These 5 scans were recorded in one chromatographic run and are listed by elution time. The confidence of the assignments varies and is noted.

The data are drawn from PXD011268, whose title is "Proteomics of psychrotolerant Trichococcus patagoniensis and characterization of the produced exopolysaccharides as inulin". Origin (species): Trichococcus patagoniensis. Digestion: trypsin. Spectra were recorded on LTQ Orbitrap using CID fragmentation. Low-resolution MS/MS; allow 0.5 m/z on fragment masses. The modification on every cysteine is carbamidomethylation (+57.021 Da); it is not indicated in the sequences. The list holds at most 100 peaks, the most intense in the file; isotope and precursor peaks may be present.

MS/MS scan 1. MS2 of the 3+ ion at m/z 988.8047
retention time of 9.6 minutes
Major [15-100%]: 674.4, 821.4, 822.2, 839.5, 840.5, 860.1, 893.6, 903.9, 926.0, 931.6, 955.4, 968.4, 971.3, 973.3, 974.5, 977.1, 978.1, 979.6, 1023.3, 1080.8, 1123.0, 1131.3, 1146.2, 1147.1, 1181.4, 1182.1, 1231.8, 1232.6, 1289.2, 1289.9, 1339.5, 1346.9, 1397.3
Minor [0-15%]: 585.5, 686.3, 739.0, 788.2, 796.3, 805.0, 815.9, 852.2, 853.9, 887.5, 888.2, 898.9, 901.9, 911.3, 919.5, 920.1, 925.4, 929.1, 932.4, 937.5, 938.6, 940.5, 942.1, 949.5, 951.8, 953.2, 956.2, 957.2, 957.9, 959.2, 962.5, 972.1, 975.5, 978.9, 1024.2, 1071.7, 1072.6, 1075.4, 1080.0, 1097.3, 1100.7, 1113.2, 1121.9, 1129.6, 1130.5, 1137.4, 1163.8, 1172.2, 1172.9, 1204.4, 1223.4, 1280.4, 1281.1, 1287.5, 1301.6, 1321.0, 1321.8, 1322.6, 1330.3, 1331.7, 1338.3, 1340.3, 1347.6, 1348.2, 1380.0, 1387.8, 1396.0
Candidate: TANTNTTTNAPAKSNRPSYGQN[+0.9840]SGGSNPR, probability 65%; TANTNTTTNAPAKSNRPSYGQ[+0.9840]NSGGSNPR, probability 30%
Protein: Translation initiation factor IF-2 (infB, A0A2T5IKA0)
Position in protein: 167-195
Marked peaks for the first candidate: 674.4 = y7, 974.5 = y10, 1137.4 = y11, 796.3 = y15^2, 903.9 = y17^2, 1023.3 = y20^2, 1080.8 = y21^2, 1131.3 = y22^2, 1181.4 = y23^2, 1289.2 = y25^2, 1339.5 = y26^2, 893.6 = y26^3, 931.6 = y27^3, 955.4 = y28^3, 919.5 = b9, 1146.2 = b22^2, 686.3 = b7-18, 975.5 = y10+i

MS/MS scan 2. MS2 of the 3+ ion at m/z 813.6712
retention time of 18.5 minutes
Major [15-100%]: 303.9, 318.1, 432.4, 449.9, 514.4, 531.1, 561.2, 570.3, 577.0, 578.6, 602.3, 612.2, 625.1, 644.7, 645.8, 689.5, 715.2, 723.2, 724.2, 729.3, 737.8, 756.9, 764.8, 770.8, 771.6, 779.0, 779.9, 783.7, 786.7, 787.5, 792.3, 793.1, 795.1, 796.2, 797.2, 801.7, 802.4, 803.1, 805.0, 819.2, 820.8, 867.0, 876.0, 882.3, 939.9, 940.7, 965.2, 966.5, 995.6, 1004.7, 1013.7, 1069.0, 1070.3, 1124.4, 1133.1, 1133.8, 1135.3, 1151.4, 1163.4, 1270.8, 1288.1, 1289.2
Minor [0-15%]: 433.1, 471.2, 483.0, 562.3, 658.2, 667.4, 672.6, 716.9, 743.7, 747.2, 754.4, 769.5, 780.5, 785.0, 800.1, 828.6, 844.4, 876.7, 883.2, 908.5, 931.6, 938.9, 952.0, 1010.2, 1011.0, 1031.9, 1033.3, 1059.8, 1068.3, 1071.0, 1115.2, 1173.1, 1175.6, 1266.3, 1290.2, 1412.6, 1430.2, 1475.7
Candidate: IGETHEGASQM[+31.9898]DWM[+15.9949]EQEQER, probability 85%; something unlisted, probability 15%
Mods: dioxidation on M11 and oxidation on M14
Explained intensity: 30%
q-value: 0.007
Protein: Elongation factor G (fusA, A0A2T5IP98)
Position in protein: 41-60
Marked peaks: 303.9 = y2, 561.2 = y4, 965.2 = y7, 1151.4 = y8, 1266.3 = y9, 715.2 = y10^2, 1070.3 = y17^2, 1163.4 = y19^2, 795.1 = b8, 882.3 = b9, 1010.2 = b10, 644.7 = b12^2, 737.8 = b13^2, 876.0 = b15^2, 939.9 = b16^2, 1004.7 = b17^2, 1068.3 = b18^2, 1133.1 = b19^2, 802.4 = b14-18^2, 562.3 = y4+i, 883.2 = b9+i

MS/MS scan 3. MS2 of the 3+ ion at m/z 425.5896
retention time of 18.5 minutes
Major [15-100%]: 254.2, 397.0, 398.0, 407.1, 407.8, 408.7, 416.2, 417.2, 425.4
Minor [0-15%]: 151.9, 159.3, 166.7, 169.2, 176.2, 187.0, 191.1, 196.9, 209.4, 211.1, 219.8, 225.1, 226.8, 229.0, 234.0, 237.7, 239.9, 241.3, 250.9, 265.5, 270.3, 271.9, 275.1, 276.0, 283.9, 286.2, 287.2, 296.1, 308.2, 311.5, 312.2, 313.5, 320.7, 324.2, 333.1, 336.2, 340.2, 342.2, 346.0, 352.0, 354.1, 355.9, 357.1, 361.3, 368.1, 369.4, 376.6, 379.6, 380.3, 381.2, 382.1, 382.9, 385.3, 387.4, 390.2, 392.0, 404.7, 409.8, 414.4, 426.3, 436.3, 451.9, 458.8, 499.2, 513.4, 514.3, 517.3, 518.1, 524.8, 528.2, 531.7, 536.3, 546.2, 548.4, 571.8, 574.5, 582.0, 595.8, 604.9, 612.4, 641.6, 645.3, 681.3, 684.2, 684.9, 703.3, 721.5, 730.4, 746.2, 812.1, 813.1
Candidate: LTDLKGETVAVK as its M+1 isotope, probability 75%; something unlisted, probability 25%
Marked peaks: 416.2 = y4, 517.3 = y5, 703.3 = y7, 352.0 = y7^2, 379.6 = b7^2, 417.2 = y4+i

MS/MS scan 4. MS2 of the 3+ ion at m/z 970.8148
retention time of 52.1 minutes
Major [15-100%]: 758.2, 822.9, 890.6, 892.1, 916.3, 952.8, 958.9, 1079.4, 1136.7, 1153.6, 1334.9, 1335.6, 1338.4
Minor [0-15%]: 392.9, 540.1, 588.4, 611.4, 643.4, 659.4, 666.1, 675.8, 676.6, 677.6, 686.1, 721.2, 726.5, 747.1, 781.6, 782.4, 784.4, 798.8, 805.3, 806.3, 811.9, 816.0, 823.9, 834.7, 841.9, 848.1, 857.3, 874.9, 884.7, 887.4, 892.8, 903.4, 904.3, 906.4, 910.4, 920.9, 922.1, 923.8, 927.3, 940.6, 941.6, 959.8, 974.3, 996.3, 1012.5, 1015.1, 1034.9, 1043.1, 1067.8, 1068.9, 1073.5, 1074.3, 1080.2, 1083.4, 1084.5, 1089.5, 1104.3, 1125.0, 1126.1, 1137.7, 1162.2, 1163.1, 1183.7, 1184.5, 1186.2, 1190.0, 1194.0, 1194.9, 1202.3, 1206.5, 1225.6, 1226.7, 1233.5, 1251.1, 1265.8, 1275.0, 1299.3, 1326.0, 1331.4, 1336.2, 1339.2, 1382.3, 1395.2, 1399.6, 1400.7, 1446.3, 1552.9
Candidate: QLPALDDEFAKDVDEEVASLDELKAK, carrying a sodium ion in place of a proton (+21.982 Da) at an undetermined site, probability 90%
Protein: Trigger factor (tig, A0A2T5ILQ5)
Position in protein: 245-270
Marked peaks: 588.4 = y5, 903.4 = y8, 1073.5 = y10, 784.4 = y14^2, 841.9 = y15^2, 1015.1 = y18^2, 1079.4 = y19^2, 1251.1 = y22^2, 1335.6 = y24^2, 890.6 = y24^3, 1162.2 = b21^2, 1226.7 = b22^2, 781.6 = b14-18^2, 910.4 = b16-18^2, 904.3 = y8+i

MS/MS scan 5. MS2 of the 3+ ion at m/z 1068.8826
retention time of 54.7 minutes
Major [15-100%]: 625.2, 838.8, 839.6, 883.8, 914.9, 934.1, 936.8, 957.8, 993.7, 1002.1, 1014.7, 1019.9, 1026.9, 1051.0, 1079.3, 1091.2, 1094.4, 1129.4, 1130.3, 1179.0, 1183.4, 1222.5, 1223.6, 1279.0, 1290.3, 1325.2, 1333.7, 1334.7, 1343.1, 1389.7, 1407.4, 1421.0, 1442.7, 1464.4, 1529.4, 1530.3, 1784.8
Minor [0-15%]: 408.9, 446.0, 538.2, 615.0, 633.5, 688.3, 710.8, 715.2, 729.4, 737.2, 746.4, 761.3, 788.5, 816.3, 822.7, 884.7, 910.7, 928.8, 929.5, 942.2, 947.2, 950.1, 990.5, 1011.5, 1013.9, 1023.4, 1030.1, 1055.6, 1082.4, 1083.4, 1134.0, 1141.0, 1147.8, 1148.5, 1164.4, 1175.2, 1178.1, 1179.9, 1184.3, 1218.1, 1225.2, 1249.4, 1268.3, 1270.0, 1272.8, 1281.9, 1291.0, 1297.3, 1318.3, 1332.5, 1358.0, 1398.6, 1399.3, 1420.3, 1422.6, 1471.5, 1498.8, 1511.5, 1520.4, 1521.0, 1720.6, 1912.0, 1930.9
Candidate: YNLEQISVTGLNAETEPSAAALATLSEYVK with a sodium ion in place of a proton (+21.982 Da); the site is not settled, probability 90%
Protein: Zinc transport system substrate-binding protein (C8U37_1051, A0A2T5IMP8)
Position in protein: 228-257
Marked peaks: 538.2 = y4, 625.2 = y5, 1023.4 = y9, 1094.4 = y10, 1421.0 = y14, 936.8 = y18^2, 1051.0 = y20^2, 1079.3 = y21^2, 1129.4 = y22^2, 1179.0 = y23^2, 1222.5 = y24^2, 1279.0 = y25^2, 1343.1 = y26^2, 1464.4 = y28^2, 761.3 = b6, 1332.5 = b12, 1784.8 = b16, 1183.4 = b23^2, 1291.0 = b25^2, 929.5 = b8-18, 883.8 = b16-18^2, 1011.5 = b19-18^2, 1082.4 = b21-18^2, 1225.2 = b24-18^2, 1325.2 = b26-18^2, 1389.7 = b27-18^2, 1148.5 = y11-17 or b22^2, 1398.6 = b27^2 or y27-18^2